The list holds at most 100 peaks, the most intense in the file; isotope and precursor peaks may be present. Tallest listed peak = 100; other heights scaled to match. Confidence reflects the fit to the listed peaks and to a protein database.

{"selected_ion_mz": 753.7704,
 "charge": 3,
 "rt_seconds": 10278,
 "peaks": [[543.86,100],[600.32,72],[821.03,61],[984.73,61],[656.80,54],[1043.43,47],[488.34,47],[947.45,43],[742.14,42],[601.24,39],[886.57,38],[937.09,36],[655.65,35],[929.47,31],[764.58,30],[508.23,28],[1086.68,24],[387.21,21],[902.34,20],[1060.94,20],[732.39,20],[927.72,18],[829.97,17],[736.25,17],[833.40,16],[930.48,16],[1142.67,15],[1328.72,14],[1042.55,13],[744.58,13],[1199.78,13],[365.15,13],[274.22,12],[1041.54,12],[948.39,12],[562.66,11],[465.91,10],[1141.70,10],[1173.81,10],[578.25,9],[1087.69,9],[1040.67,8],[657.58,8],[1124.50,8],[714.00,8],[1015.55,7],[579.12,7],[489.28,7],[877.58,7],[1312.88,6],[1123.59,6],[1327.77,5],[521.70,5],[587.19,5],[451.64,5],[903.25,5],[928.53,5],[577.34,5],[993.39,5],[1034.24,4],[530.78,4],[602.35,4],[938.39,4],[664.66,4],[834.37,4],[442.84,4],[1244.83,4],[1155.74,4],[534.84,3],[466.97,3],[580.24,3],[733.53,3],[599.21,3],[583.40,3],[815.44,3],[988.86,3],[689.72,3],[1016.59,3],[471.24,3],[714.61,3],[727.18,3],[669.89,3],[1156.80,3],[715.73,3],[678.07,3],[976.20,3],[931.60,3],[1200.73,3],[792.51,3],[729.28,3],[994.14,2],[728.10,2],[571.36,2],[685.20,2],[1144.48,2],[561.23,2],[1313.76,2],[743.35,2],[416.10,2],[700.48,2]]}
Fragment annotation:
274.22 → y2 +VR
387.21 → y3 +I
488.34 → y4 +T
732.39 → y6 +ML
833.40 → y7 +T
947.45 → y8 +N
530.78 → y9^2 +I
1173.81 → y10 +L
1244.83 → y11 +A
599.21 → b3 +(+229.16)-LQQ
700.48 → b4 +T
902.34 → b6 +SD
1015.55 → b7 +I
508.23 → b7^2
1086.68 → b8 +A
543.86 → b8^2
1199.78 → b9 +L
600.32 → b9^2
1312.88 → b10 +I
656.80 → b10^2
764.58 → b12^2 +NT
829.97 → b13^2 +M
886.57 → b14^2 +L
937.09 → b15^2 +T
1043.43 → b17^2 +IV
583.40 → y5-H2O
815.44 → y7-H2O
578.25 → y10-H2O^2
821.03 → b13-H2O^2
984.73 → b16-H2O^2
571.36 → a3
489.28 → y4+i
733.53 → y6+i
834.37 → y7+i
903.25 → b6+i
948.39 → y8+i
1016.59 → b7+i
1087.69 → b8+i
1200.73 → b9+i
1313.76 → b10+i
Sequence: (+229.16)-LQQTSDIALINTMLTIVR (near certain, 99%)
Calculated mass: 2258.2871 Da; Precursor error: +1.0 ppm; Matched intensity: 63%; From protein: Importin alpha re-exporter (PAPYR_7911, A0ABQ8UGG4); Organism: Paratrimastix pyriformis; Precursor neutral mass: 2258.289 Da; Stretches of unproven order: L1-Q3, S5-D6

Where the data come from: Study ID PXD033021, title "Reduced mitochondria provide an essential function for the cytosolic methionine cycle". The sample was prepared from Paratrimastix pyriformis. Sample conditions: material: cells; tmt channels: differential centrifugation subcellular fractions (LOPIT). Proteins were cut into peptides with trypsin. The instrument in this experiment was Orbitrap Fusion; ions were fragmented by CID. MS2 resolution: low (0.5 m/z tolerance).